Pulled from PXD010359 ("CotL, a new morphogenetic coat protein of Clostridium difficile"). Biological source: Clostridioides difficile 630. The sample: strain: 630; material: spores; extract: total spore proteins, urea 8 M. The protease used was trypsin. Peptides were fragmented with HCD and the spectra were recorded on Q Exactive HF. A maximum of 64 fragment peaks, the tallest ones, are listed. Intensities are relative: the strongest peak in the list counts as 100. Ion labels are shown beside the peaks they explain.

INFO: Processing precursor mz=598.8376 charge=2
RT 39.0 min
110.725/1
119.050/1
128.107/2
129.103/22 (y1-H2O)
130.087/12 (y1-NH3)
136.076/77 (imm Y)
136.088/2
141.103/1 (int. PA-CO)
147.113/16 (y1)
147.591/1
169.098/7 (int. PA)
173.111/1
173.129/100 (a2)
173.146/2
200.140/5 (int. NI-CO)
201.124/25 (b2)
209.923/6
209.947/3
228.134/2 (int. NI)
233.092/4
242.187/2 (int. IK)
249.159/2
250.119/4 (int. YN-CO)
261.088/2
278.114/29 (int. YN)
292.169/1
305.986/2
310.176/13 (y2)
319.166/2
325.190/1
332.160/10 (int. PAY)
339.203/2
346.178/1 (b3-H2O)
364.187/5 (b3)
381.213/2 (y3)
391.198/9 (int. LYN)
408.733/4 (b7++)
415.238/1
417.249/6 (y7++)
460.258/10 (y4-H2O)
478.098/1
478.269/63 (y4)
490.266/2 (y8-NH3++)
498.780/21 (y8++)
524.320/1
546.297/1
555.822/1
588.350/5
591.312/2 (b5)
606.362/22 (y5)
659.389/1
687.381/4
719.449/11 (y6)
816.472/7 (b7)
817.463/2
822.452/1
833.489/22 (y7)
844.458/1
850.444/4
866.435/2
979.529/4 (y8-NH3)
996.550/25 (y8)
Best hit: SLYNIKPAYK (prob. 99%)
Modifications: none
Calculated mass: 1195.6601 Da
Organism: Clostridioides difficile
Stretches of unproven order: S1-L2